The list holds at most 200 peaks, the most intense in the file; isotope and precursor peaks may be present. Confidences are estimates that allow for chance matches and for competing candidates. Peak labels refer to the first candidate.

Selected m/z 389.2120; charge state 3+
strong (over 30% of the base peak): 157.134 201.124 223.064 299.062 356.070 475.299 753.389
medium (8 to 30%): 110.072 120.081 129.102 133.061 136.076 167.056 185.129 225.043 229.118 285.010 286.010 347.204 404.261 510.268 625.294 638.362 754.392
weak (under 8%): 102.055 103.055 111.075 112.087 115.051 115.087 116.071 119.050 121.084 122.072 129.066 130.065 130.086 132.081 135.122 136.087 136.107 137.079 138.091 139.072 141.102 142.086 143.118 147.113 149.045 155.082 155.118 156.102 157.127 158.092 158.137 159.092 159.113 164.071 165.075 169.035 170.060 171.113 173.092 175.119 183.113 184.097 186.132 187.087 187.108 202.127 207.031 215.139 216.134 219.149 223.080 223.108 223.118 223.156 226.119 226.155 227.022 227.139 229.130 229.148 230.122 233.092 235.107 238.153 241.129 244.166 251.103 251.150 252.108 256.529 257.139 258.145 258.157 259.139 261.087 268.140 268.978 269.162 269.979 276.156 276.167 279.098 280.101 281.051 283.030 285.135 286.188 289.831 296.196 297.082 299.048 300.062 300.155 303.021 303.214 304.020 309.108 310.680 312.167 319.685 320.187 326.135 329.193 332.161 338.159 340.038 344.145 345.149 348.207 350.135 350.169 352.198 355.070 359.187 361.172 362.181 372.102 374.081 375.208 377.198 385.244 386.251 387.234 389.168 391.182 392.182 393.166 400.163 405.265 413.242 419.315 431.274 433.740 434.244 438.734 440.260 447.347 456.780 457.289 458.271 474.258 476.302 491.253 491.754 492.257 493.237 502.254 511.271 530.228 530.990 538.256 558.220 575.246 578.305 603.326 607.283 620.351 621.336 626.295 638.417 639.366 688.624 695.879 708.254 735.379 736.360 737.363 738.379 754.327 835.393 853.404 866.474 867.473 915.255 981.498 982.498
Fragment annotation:
175.12: y1
347.20: y3
475.30: y4
238.15: y4++
638.36: y5
319.69: y5++
866.47: y7
433.74: y7++
229.12: b2
300.16: b3
158.09: y1-NH3
229.13: y2-NH3
329.19: y3-H2O
457.29: y4-H2O
458.27: y4-NH3
229.15: y4-H2O++
620.35: y5-H2O
621.34: y5-NH3
310.68: y5-H2O++
201.12: a2
392.18: internal-EVY
102.06: immonium E
112.09: immonium R-NH3
136.08: immonium Y
137.08: immonium Y isotope
202.13: a2 isotope
230.12: b2 isotope
320.19: y5++ isotope
348.21: y3 isotope
434.24: y7++ isotope
476.30: y4 isotope
639.37: y5 isotope
867.47: y7 isotope
Ranking:
#1 LDAEVYKTAR, probability 99%
Chemical formula: C51H84N14O17
Mass error: +0.2 ppm
Matched intensity: 32%
Bond coverage: 6 of 9
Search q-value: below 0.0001

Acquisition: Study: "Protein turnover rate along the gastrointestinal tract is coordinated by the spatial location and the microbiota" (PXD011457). The sample material stems from Mus musculus. Recorded for this sample: fraction: SAX fraction pH 3. Digestion of the proteins employed trypsin. Fragmented using HCD.